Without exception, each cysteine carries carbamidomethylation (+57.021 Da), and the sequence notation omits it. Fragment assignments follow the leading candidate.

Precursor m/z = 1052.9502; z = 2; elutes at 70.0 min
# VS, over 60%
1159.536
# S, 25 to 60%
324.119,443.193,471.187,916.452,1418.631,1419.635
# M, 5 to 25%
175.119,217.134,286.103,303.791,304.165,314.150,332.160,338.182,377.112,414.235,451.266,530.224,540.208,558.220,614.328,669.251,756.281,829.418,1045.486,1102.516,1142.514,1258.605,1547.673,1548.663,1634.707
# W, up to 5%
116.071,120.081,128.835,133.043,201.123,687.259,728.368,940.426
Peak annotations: y1 (175.119) | y2 (338.182) | y3 (451.266) | y4 (614.328) | y5 (728.368) | y6 (829.418) | y7 (916.452) | y8 (1045.486) | y9 (1102.516) | y10 (1159.536) | y11 (1258.605) | y12 (1418.631) | y13 (1547.673) | y14 (1634.707) | b3 (324.119) | b4 (471.187) | b5 (558.220) | b6 (687.259) | y10-NH3 (1142.514) | b5-H2O (540.208) | b6-H2O (669.251) | a4 (443.193) | a5 (530.224) | internal-PFS-H2O (314.150) | internal-PFS (332.160) | internal-SEC (377.112) | immonium F (120.081) | immonium C(cam) (133.043) | y12 M+1 (1419.635)
Possible peptides:
* (-17.03)-QDPFSECVGGESTNYIYR (0.99)
Theoretical neutral mass: 2103.8844 Da | Share of listed intensity explained: 86% | From protein: Coadhesin-like (LOC116295811, A0A6P8I3W4) | Residues: 136-153

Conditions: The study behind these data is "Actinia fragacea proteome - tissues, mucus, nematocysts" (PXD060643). The sample is from Actinia fragacea. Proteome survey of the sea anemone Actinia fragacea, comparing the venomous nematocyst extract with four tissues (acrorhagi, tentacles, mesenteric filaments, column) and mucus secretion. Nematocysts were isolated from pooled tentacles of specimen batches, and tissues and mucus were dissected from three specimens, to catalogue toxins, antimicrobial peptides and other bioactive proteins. Sample details: extract: SDT buffer protein extract, trypsin digest. Digestion enzyme: trypsin. The peptide ions were fragmented by HCD; the mass spectrometer was Q Exactive HF.